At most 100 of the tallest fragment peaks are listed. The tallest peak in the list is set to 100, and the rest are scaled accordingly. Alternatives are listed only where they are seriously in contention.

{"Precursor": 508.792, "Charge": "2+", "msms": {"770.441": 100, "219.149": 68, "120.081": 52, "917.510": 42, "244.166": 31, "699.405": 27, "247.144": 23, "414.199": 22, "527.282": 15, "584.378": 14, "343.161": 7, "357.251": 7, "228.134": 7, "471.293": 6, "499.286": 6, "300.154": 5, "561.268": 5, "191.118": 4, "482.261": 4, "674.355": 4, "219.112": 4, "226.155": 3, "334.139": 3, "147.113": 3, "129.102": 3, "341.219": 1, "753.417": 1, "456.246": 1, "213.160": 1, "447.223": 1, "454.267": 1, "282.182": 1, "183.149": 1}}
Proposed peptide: VFADINLPK, probability 99%
Modifications: none; Molecular formula: C48H77N11O13; Share of listed intensity explained: 92%; Source protein: Uncharacterized protein LOC113494787 (LOC113494787, A0A7E5VL76); Organism: Trichoplusia ni; Measured neutral mass: 1015.569 Da; Residues whose order the peaks leave open: none
Marked peaks:
* 120.081 = imm(F)
* 129.102 = y_1-H2O
* 147.113 = y_1
* 191.118 = int. FA-CO
* 219.112 = int. FA
* 219.149 = a_2
* 226.155 = y_2-H2O
* 228.134 = int. IN
* 244.166 = y_2
* 247.144 = b_2
* 300.154 = int. ADI
* 334.139 = int. FAD
* 341.219 = int. INL
* 343.161 = int. DIN
* 357.251 = y_3
* 414.199 = int. ADIN
* 447.223 = int. FADI
* 454.267 = y_4-NH3
* 456.246 = int. DINL
* 471.293 = y_4
* 584.378 = y_5
* 699.405 = y_6
* 753.417 = y_7-NH3
* 770.441 = y_7
* 917.510 = y_8

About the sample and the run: The study covers Spodoptera frugiperda and Trichoplusia ni. The sample: strain: High Five; material: cells; extract: tryptic peptides, high pH reversed-phase prefractionated; method: MaxQuant Andromeda peak list, HCD FTMS. Protease: trypsin. Where isotope peaks gave a fragment's charge, it was converted to its singly charged m/z.